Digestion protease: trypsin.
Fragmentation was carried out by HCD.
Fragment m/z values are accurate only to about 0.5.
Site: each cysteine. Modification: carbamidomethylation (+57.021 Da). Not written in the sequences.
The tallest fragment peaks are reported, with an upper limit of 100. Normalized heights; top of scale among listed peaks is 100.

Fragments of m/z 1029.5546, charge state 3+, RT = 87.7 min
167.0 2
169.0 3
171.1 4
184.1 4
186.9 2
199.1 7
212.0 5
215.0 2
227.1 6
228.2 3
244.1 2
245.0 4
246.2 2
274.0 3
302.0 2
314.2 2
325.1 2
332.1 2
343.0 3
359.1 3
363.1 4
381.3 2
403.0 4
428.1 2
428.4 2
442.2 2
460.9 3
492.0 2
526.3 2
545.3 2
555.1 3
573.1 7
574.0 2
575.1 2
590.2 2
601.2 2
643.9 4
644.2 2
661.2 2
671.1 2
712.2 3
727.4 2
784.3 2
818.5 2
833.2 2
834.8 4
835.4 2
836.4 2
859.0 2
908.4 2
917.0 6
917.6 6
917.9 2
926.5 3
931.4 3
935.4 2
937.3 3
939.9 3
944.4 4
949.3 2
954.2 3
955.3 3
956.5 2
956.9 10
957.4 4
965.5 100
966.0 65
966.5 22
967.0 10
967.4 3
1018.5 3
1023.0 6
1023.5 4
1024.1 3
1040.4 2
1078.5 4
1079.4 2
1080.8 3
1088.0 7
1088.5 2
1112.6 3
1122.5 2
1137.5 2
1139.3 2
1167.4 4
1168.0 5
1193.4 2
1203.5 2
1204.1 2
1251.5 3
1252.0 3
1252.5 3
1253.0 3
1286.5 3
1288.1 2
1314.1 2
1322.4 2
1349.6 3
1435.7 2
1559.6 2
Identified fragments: y(8) at 926.5, y(17)^2 at 917.0, y(18)^2 +P at 965.5, b(2) +II at 227.1, y(18)-H2O^2 or y(18)-NH3^2 at 956.9
First choice: IIFPNPACEDPPAVLLEVQGTLQRPVGR [confident, 99%]
Calculated mass: 3085.6383 Da
Share of listed intensity explained: 26%
Backbone bonds with an ion: 4 of 27
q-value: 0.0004